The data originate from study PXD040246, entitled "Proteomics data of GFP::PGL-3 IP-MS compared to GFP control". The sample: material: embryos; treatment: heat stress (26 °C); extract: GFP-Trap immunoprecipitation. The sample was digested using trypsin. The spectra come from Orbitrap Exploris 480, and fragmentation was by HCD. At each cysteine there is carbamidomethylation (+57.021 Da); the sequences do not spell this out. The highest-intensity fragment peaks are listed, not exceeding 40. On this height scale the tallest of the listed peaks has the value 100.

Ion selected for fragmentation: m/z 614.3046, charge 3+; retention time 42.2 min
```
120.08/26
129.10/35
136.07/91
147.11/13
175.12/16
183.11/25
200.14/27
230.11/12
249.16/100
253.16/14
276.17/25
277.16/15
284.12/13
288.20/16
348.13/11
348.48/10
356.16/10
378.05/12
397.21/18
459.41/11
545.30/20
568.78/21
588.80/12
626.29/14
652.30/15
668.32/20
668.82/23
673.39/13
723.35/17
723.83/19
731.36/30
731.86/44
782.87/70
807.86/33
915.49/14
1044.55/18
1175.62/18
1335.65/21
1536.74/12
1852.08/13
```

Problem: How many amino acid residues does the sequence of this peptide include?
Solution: It contains 14 residues.

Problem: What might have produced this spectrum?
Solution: YITQCMEEIKQELR (prob. 99%)

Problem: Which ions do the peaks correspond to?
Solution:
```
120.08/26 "?"
129.10/35 "?"
136.07/91 "imm. Y"
147.11/13 "?"
175.12/16 "y1"
183.11/25 "?"
200.14/27 "?"
230.11/12 "int(TQ)"
249.16/100 "a2"
253.16/14 "?"
276.17/25 "?"
277.16/15 "b2"
284.12/13 "?"
288.20/16 "y2"
348.13/11 "?"
348.48/10 "?"
356.16/10 "?"
378.05/12 "?"
397.21/18 "?"
459.41/11 "?"
545.30/20 "y4"
568.78/21 "?"
588.80/12 "?"
626.29/14 "?"
652.30/15 "?"
668.32/20 "y10++"
668.82/23 "?"
673.39/13 "y5"
723.35/17 "y11-H2O++"
723.83/19 "y11-NH3++"
731.36/30 "?"
731.86/44 "?"
782.87/70 "y12++"
807.86/33 "?"
915.49/14 "?"
1044.55/18 "y8"
1175.62/18 "y9"
1335.65/21 "y10"
1536.74/12 "?"
1852.08/13 "?"
```

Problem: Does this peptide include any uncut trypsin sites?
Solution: 1, after K10.

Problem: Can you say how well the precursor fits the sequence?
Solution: Since the calculated m/z is 614.3026, the error works out to +3.3 ppm.

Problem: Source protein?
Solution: AP-3 complex subunit delta (apd-3, O16637), residues 35 to 48.

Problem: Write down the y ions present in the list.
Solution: y1, y2, y4, y5, y8, y9, y10 and y12.